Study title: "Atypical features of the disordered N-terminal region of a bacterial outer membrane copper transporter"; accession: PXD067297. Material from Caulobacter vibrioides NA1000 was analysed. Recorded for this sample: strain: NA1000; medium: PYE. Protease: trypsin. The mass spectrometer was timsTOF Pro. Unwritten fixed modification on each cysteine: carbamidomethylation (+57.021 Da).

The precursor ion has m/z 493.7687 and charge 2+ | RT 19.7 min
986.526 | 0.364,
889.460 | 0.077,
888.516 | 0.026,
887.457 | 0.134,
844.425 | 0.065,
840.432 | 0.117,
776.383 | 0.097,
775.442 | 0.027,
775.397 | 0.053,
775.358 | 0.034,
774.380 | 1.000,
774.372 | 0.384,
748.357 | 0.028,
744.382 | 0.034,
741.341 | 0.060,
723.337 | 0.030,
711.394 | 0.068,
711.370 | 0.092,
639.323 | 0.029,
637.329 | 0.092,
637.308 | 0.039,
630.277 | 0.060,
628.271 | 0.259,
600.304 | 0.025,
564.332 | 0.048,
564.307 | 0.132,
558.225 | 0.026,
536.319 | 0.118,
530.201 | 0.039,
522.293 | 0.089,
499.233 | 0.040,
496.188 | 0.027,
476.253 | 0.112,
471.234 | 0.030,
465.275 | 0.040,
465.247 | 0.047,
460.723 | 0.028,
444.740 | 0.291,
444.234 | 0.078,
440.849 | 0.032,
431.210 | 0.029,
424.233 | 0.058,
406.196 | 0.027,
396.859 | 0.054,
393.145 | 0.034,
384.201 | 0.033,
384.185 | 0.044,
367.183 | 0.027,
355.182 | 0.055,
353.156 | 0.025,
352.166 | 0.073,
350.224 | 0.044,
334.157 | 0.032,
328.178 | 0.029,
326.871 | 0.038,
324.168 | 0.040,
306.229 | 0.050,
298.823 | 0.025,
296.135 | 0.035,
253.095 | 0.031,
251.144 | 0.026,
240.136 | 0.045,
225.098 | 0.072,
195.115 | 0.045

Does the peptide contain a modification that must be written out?
No reportable modification.

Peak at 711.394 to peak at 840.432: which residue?
That is a gap of 129.038, so it matches glutamate (E) (residue mass 129.043).

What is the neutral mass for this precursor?
985.523 Da, calculated as (m/z − 1.00728) × 2.

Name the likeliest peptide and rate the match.
VLHDVFEK (confident)

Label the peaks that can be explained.
y6 at 774.380; y7 at 887.457; b5 at 564.307; a5 at 536.319; b7 at 840.432; y5 at 637.329; y4 at 522.293; y7++ at 444.234; b6 at 711.394; b4 at 465.247; b3 at 350.224; internal-HDVF at 499.233; y3-NH3 at 406.196